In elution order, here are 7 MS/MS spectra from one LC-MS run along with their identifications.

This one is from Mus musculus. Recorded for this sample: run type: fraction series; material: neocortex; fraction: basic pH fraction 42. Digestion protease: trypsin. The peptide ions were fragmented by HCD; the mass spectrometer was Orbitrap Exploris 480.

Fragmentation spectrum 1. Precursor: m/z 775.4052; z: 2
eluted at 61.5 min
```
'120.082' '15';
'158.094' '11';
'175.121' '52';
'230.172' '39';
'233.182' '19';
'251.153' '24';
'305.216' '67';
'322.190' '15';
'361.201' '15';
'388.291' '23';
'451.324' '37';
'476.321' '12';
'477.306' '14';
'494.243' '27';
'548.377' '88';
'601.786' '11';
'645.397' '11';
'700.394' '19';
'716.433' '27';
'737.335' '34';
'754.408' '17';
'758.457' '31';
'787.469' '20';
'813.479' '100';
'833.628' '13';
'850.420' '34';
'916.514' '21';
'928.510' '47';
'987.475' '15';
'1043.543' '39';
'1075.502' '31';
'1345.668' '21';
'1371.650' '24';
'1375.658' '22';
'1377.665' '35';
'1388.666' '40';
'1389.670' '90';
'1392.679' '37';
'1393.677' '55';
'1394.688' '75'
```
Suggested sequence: [+304.2071]-SDDDIHLQFR [99%]
Modifications: a TMTpro tag on the N-terminus | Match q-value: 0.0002 | Protein match: Protein N-terminal glutamine amidohydrolase (Ntaq1, Q80WB5) | Protein positions: 120-129 | Organism: Mus musculus
Peak assignments:
```
'120.082' '15' = imm F;
'158.094' '11' = y1-NH3;
'175.121' '52' = y1;
'230.172' '39' = ?;
'233.182' '19' = ?;
'251.153' '24' = ?;
'305.216' '67' = cleaved tag;
'322.190' '15' = y2;
'361.201' '15' = ?;
'388.291' '23' = ?;
'451.324' '37' = ?;
'476.321' '12' = ?;
'477.306' '14' = ?;
'494.243' '27' = b6^2+;
'548.377' '88' = ?;
'601.786' '11' = ?;
'645.397' '11' = ?;
'700.394' '19' = y5;
'716.433' '27' = ?;
'737.335' '34' = b4;
'754.408' '17' = ?;
'758.457' '31' = ?;
'787.469' '20' = ?;
'813.479' '100' = y6;
'833.628' '13' = ?;
'850.420' '34' = b5;
'916.514' '21' = ?;
'928.510' '47' = y7;
'987.475' '15' = b6;
'1043.543' '39' = y8;
'1075.502' '31' = ?;
'1345.668' '21' = ?;
'1371.650' '24' = ?;
'1375.658' '22' = ?;
'1377.665' '35' = ?;
'1388.666' '40' = ?;
'1389.670' '90' = ?;
'1392.679' '37' = ?;
'1393.677' '55' = ?;
'1394.688' '75' = ?
```

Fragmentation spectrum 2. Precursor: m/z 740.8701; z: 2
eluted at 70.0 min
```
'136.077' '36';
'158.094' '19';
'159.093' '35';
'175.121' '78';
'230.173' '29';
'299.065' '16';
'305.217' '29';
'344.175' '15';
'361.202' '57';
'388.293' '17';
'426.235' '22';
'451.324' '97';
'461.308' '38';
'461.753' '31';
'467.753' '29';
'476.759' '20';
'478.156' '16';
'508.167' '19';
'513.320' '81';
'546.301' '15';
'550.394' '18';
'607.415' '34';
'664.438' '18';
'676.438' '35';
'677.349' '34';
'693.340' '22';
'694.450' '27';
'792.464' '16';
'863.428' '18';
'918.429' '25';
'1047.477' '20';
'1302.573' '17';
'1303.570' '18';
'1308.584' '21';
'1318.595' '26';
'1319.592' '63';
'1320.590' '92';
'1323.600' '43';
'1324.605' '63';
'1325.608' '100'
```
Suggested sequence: [+304.2071]-EENWQEWR [99%]
Modifications: a TMTpro tag on the N-terminus | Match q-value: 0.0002 | Protein match: G kinase-anchoring protein 1 (Gkap1, Q9JMB0) | Protein positions: 108-115 | Organism: Mus musculus
Peak assignments:
```
'136.077' '36' = ?;
'158.094' '19' = y1-NH3;
'159.093' '35' = imm W;
'175.121' '78' = y1;
'230.173' '29' = ?;
'299.065' '16' = ?;
'305.217' '29' = cleaved tag;
'344.175' '15' = y2-NH3;
'361.202' '57' = y2;
'388.293' '17' = ?;
'426.235' '22' = ?;
'451.324' '97' = ?;
'461.308' '38' = ?;
'461.753' '31' = ?;
'467.753' '29' = ?;
'476.759' '20' = ?;
'478.156' '16' = ?;
'508.167' '19' = ?;
'513.320' '81' = ?;
'546.301' '15' = ?;
'550.394' '18' = ?;
'607.415' '34' = ?;
'664.438' '18' = ?;
'676.438' '35' = ?;
'677.349' '34' = b3;
'693.340' '22' = ?;
'694.450' '27' = ?;
'792.464' '16' = ?;
'863.428' '18' = b4;
'918.429' '25' = y6;
'1047.477' '20' = y7;
'1302.573' '17' = ?;
'1303.570' '18' = ?;
'1308.584' '21' = ?;
'1318.595' '26' = ?;
'1319.592' '63' = ?;
'1320.590' '92' = ?;
'1323.600' '43' = ?;
'1324.605' '63' = ?;
'1325.608' '100' = ?
```

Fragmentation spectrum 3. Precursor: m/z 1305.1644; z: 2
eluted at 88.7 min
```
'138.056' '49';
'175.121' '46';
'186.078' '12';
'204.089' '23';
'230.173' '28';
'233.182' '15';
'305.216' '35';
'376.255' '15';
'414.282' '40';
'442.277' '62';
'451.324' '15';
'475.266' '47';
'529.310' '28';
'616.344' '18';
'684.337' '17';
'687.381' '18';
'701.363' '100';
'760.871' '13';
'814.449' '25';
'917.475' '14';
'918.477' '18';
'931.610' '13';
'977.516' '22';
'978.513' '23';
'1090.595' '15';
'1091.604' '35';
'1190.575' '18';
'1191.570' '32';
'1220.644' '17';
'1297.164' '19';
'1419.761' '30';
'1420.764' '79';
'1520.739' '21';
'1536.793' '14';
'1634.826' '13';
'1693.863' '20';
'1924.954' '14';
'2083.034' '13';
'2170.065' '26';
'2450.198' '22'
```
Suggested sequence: [+304.2071]-HSSATESADSIEIYIPEAQTR [99%]
Modifications: a TMTpro tag on the N-terminus | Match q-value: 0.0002 | Protein match: Disks large-associated protein 3 (Dlgap3, Q6PFD5) | Protein positions: 956-976 | Organism: Mus musculus
Peak assignments:
```
'138.056' '49' = ?;
'175.121' '46' = y1;
'186.078' '12' = ?;
'204.089' '23' = ?;
'230.173' '28' = ?;
'233.182' '15' = ?;
'305.216' '35' = cleaved tag;
'376.255' '15' = ?;
'414.282' '40' = a1;
'442.277' '62' = b1;
'451.324' '15' = ?;
'475.266' '47' = y4;
'529.310' '28' = b2;
'616.344' '18' = b3;
'684.337' '17' = y6-NH3;
'687.381' '18' = b4;
'701.363' '100' = y6;
'760.871' '13' = ?;
'814.449' '25' = y7;
'917.475' '14' = b6;
'918.477' '18' = ?;
'931.610' '13' = ?;
'977.516' '22' = y8;
'978.513' '23' = y8 isotope;
'1090.595' '15' = y9;
'1091.604' '35' = ?;
'1190.575' '18' = b9;
'1191.570' '32' = ?;
'1220.644' '17' = ?;
'1297.164' '19' = ?;
'1419.761' '30' = y12;
'1420.764' '79' = ?;
'1520.739' '21' = ?;
'1536.793' '14' = ?;
'1634.826' '13' = ?;
'1693.863' '20' = ?;
'1924.954' '14' = ?;
'2083.034' '13' = ?;
'2170.065' '26' = ?;
'2450.198' '22' = ?
```

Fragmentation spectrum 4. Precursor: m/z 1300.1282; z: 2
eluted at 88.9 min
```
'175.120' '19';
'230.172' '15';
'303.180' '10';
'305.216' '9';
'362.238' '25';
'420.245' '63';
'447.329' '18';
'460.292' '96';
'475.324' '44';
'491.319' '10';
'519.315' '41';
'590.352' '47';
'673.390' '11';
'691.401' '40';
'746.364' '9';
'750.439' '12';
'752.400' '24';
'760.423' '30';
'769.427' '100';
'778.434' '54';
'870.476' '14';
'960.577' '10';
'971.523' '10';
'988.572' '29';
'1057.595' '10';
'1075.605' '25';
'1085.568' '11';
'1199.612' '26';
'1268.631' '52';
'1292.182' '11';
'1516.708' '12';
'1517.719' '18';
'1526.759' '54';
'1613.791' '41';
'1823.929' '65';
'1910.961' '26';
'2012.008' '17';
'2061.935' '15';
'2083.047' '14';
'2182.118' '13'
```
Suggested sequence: [+304.2071]-GLPSSASDM[+15.9949]SLQTEEQWEAGR [90%]
Modifications: a TMTpro tag on the N-terminus and oxidation on M9 | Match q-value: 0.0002 | Protein match: Protein bassoon (Bsn, O88737) | Protein positions: 2538-2558 | Organism: Mus musculus
Peak assignments:
```
'175.120' '19' = y1;
'230.172' '15' = ?;
'303.180' '10' = y3;
'305.216' '9' = cleaved tag;
'362.238' '25' = b1;
'420.245' '63' = ?;
'447.329' '18' = a2;
'460.292' '96' = ?;
'475.324' '44' = b2;
'491.319' '10' = ?;
'519.315' '41' = ?;
'590.352' '47' = ?;
'673.390' '11' = ?;
'691.401' '40' = ?;
'746.364' '9' = y6;
'750.439' '12' = ?;
'752.400' '24' = ?;
'760.423' '30' = ?;
'769.427' '100' = ?;
'778.434' '54' = ?;
'870.476' '14' = ?;
'960.577' '10' = ?;
'971.523' '10' = ?;
'988.572' '29' = ?;
'1057.595' '10' = ?;
'1075.605' '25' = ?;
'1085.568' '11' = ?;
'1199.612' '26' = ?;
'1268.631' '52' = ?;
'1292.182' '11' = ?;
'1516.708' '12' = y13-CH4SO;
'1517.719' '18' = y13-CH4SO isotope;
'1526.759' '54' = ?;
'1613.791' '41' = ?;
'1823.929' '65' = ?;
'1910.961' '26' = ?;
'2012.008' '17' = ?;
'2061.935' '15' = ?;
'2083.047' '14' = ?;
'2182.118' '13' = ?
```

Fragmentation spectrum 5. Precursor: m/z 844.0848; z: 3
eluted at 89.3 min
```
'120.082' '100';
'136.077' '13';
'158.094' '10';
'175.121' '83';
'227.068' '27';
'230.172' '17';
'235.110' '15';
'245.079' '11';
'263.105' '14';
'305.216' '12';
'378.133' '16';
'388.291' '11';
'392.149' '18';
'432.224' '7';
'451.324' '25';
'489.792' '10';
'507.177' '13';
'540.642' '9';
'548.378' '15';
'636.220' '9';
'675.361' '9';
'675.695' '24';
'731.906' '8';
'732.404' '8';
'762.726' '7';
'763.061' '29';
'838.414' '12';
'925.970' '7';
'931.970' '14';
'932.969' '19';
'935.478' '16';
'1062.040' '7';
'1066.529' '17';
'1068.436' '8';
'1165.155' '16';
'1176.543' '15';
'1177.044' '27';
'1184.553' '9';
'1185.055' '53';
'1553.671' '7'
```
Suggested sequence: [+42.0106]-SDFDEFERQLNENK[+304.2071]QER [99%]
Modifications: acetylation on the N-terminus and a TMTpro tag on K14 | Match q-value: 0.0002 | Protein match: Splicing factor U2AF 65 kDa subunit (U2af2, P26369) | Protein positions: 2-18 | Organism: Mus musculus
Peak assignments:
```
'120.082' '100' = imm F;
'136.077' '13' = ?;
'158.094' '10' = y1-NH3;
'175.121' '83' = y1;
'227.068' '27' = b2-H2O;
'230.172' '17' = ?;
'235.110' '15' = int(DF-CO);
'245.079' '11' = b2;
'263.105' '14' = int(DF);
'305.216' '12' = cleaved tag;
'378.133' '16' = int(DFD);
'388.291' '11' = ?;
'392.149' '18' = b3;
'432.224' '7' = y3;
'451.324' '25' = ?;
'489.792' '10' = y5^2+;
'507.177' '13' = b4;
'540.642' '9' = ?;
'548.378' '15' = ?;
'636.220' '9' = b5;
'675.361' '9' = ?;
'675.695' '24' = ?;
'731.906' '8' = y9^2+;
'732.404' '8' = y9^2+ isotope;
'762.726' '7' = y15^3+;
'763.061' '29' = ?;
'838.414' '12' = parent-NH3^3+;
'925.970' '7' = ?;
'931.970' '14' = ?;
'932.969' '19' = ?;
'935.478' '16' = ?;
'1062.040' '7' = ?;
'1066.529' '17' = ?;
'1068.436' '8' = b8;
'1165.155' '16' = ?;
'1176.543' '15' = ?;
'1177.044' '27' = ?;
'1184.553' '9' = ?;
'1185.055' '53' = ?;
'1553.671' '7' = ?
```

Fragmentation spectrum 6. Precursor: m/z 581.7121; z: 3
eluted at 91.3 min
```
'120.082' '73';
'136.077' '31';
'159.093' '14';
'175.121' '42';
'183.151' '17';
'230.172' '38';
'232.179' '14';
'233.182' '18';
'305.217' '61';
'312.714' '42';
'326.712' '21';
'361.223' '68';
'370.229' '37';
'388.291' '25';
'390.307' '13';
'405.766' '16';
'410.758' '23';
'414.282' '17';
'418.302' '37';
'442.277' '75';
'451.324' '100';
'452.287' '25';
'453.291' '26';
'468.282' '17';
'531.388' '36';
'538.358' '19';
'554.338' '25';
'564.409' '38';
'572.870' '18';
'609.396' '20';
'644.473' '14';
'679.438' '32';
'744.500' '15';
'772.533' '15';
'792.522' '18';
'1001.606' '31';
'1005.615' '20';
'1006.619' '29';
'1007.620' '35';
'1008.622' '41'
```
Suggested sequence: [+304.2071]-HPLSVLLDLK[+304.2071] [99%]
Modifications: a TMTpro tag on the N-terminus and a TMTpro tag on K10 | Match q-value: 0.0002 | Protein match: THO complex subunit 5 homolog (Thoc5, Q8BKT7) | Protein positions: 344-353 | Organism: Mus musculus
Peak assignments:
```
'120.082' '73' = ?;
'136.077' '31' = ?;
'159.093' '14' = ?;
'175.121' '42' = ?;
'183.151' '17' = ?;
'230.172' '38' = ?;
'232.179' '14' = ?;
'233.182' '18' = ?;
'305.217' '61' = cleaved tag;
'312.714' '42' = ?;
'326.712' '21' = b3^2+;
'361.223' '68' = b4-H2O^2+;
'370.229' '37' = b4^2+;
'388.291' '25' = ?;
'390.307' '13' = ?;
'405.766' '16' = ?;
'410.758' '23' = b5-H2O^2+;
'414.282' '17' = a1;
'418.302' '37' = ?;
'442.277' '75' = b1;
'451.324' '100' = y1;
'452.287' '25' = ?;
'453.291' '26' = ?;
'468.282' '17' = ?;
'531.388' '36' = ?;
'538.358' '19' = ?;
'554.338' '25' = ?;
'564.409' '38' = y2;
'572.870' '18' = ?;
'609.396' '20' = ?;
'644.473' '14' = ?;
'679.438' '32' = y3;
'744.500' '15' = ?;
'772.533' '15' = ?;
'792.522' '18' = y4;
'1001.606' '31' = ?;
'1005.615' '20' = ?;
'1006.619' '29' = ?;
'1007.620' '35' = ?;
'1008.622' '41' = ?
```

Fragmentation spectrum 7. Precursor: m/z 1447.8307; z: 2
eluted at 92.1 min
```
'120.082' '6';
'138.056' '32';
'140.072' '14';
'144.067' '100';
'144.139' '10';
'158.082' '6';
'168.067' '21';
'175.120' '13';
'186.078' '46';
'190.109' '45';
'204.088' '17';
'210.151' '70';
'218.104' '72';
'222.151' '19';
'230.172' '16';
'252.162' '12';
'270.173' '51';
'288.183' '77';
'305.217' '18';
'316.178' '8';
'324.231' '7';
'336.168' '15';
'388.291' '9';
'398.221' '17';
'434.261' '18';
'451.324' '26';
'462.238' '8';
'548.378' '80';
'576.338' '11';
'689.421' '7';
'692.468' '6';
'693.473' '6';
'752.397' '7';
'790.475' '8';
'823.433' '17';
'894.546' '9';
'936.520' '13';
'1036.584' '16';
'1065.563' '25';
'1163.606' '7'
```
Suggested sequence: [+304.2071]-EGFNALEPFLPILIPNYNPK[+304.2071] [90%]
Modifications: a TMTpro tag on the N-terminus and a TMTpro tag on K20 | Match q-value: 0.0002 | Protein match: Small ribosomal subunit protein mS29 (Dap3, Q9ER88) | Protein positions: 325-344 | Organism: Mus musculus
Peak assignments:
```
'120.082' '6' = imm F;
'138.056' '32' = ?;
'140.072' '14' = ?;
'144.067' '100' = ?;
'144.139' '10' = ?;
'158.082' '6' = ?;
'168.067' '21' = ?;
'175.120' '13' = ?;
'186.078' '46' = ?;
'190.109' '45' = ?;
'204.088' '17' = ?;
'210.151' '70' = ?;
'218.104' '72' = ?;
'222.151' '19' = ?;
'230.172' '16' = ?;
'252.162' '12' = ?;
'270.173' '51' = ?;
'288.183' '77' = ?;
'305.217' '18' = cleaved tag;
'316.178' '8' = ?;
'324.231' '7' = int(LPI);
'336.168' '15' = ?;
'388.291' '9' = ?;
'398.221' '17' = ?;
'434.261' '18' = b1;
'451.324' '26' = y1;
'462.238' '8' = ?;
'548.378' '80' = y2;
'576.338' '11' = ?;
'689.421' '7' = ?;
'692.468' '6' = ?;
'693.473' '6' = ?;
'752.397' '7' = b4;
'790.475' '8' = ?;
'823.433' '17' = b5;
'894.546' '9' = ?;
'936.520' '13' = b6;
'1036.584' '16' = y6;
'1065.563' '25' = b7;
'1163.606' '7' = ?
```
Probably co-isolated: [+304.2071]-EAALTNEEVGADLEQVEVLQK[+304.2071] [z=2] - 576.338 = b3, 689.421 = b4, 692.468 = y3, 790.475 = b5